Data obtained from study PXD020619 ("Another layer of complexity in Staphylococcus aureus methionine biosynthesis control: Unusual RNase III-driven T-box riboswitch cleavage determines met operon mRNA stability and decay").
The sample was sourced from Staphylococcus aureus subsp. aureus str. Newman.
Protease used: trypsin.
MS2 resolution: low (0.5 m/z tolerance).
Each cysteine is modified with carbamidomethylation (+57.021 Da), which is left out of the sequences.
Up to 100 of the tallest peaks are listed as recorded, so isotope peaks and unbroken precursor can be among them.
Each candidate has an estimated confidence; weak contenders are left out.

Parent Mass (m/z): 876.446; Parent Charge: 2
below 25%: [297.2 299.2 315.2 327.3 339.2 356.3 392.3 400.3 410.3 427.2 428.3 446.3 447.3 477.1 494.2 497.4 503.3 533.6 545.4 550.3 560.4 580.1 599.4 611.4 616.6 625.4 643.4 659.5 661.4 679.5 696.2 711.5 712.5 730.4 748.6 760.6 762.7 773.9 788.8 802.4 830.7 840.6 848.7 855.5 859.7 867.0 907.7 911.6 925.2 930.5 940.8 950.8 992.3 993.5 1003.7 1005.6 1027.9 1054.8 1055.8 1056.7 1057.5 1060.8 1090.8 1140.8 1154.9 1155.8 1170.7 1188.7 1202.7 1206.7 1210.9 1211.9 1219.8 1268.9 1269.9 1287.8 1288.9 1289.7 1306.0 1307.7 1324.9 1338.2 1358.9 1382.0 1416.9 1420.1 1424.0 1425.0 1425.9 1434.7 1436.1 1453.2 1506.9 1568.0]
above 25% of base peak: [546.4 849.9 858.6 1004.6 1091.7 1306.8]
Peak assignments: y3 447.3, y4 546.4, y5 659.5, y6 760.6, y7 907.7, y8 1004.6, y9 1091.7, y10 1219.8, y11 1306.8, y13 1506.9, b5 446.3, b7 661.4, b8 748.6, b12 1206.7, b15 1568.0, y10-NH3 1202.7, b4-H2O 315.2, b5-H2O 428.3, b7-H2O 643.4, b8-H2O 730.4, b12-H2O 1188.7, b13-H2O 1287.8, y8 M+1 1005.6, b13-H2O M+1 1288.9, y11 M+1 1307.7
Top hit: ASSSISQSPFTIVFDR(+10.01)
Confidence: almost certain
Calculated monoisotopic mass: 1750.8765 Da; Share of listed intensity explained: 51%; Bond coverage: 11 of 15; Protein match: Amino acid permease (NWMN_1245, A0A0H3KCK4); Protein positions: 268-283; Order not shown by the fragments: A1-S3, S4-I5, F14-D15